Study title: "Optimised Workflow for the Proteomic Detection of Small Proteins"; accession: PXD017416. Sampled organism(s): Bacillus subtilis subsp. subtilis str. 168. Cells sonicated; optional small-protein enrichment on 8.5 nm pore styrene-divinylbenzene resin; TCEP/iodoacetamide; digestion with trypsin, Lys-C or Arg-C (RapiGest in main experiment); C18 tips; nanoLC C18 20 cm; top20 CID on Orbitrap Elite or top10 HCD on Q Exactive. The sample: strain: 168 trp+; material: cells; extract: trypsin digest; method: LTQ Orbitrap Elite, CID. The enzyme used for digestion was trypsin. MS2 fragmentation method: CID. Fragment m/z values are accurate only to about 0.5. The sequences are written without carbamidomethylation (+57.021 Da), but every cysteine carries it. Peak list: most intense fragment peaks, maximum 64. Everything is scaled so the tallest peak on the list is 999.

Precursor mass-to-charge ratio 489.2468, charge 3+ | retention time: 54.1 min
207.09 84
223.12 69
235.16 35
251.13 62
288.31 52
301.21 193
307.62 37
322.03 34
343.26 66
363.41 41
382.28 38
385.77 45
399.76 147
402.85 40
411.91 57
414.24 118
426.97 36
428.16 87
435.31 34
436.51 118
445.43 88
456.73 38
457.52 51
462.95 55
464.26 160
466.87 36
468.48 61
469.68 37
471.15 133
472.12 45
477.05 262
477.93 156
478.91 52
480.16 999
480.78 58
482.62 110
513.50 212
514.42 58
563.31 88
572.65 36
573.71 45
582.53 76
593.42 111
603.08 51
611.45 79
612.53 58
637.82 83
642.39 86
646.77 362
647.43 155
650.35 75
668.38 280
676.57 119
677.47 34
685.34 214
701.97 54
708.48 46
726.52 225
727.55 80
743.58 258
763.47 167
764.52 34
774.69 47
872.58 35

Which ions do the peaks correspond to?
* 668.38 = y6
* 685.34 = b6
* 343.26 = b6++
* 399.76 = b7++
* 428.16 = b8++
* 646.77 = b12++

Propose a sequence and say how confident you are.
#1 KEDIQAIGDSSFR	fairly high, 85%